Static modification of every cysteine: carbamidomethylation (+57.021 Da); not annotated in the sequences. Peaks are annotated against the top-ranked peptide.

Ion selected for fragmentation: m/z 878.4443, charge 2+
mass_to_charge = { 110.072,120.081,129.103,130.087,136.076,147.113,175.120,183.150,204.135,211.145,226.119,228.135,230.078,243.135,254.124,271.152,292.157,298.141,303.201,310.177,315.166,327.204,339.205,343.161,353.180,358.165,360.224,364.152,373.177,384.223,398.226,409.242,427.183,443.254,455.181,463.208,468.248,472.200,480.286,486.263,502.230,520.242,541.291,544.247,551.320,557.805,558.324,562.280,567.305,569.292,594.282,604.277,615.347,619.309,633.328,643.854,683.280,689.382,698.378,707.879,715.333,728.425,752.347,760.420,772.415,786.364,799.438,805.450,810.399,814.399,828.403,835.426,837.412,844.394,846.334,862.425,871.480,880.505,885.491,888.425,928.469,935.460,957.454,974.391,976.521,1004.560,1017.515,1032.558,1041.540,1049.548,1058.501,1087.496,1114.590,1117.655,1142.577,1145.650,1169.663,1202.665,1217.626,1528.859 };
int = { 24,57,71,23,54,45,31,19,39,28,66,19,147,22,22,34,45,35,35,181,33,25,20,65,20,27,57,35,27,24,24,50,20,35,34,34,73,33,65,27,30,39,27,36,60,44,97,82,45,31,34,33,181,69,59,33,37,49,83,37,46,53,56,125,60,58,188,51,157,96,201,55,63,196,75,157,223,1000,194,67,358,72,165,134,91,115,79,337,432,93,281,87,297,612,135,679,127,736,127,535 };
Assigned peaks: y1 147.113, y2 310.177, y3 409.242, y4 480.286, y5 551.320, y6 698.378, y7 799.438, y8 928.469, y10 1169.663, b2 230.078, b3 343.161, b4 472.200, b6 715.333, b7 828.403, b8 957.454, b9 1058.501, y1-H2O 129.103, y1-NH3 130.087, b4-NH3 455.181, b7-H2O 810.399, b10-H2O++ 594.282, a3 315.166, imm. F 120.081, imm. Y 136.076
Best match: DNIEDKLETFAAVYK
Assignment confidence: almost certain
Close rivals: none found
PTMs: none
Elemental formula: C79H122N18O27
Theoretical neutral mass: 1754.8727 Da
Share of listed intensity explained: 22%
Bonds covered: 13 of 14
Residues the ladder does not order: D1-N2

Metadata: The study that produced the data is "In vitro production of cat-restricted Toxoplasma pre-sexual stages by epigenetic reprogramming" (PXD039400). Organisms in this study: Homo sapiens and Toxoplasma gondii RH. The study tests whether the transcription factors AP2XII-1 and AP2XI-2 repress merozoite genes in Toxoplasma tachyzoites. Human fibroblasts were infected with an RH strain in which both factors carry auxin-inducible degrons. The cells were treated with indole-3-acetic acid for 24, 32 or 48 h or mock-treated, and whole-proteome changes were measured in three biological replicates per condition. Recorded for this sample: strain: RH AP2XII-1 mAID / AP2XI-2 mAID; material: infected human foreskin fibroblast cells; genotype: AP2XII-1 and AP2XI-2 conditional double knockdown (auxin-inducible degron); treatment: indole-3-acetic acid (AP2 depletion); time: 48 h; medium: DMEM with 10% fetal bovine serum. Proteins were proteolysed with trypsin. Acquisition was done on Q Exactive HF.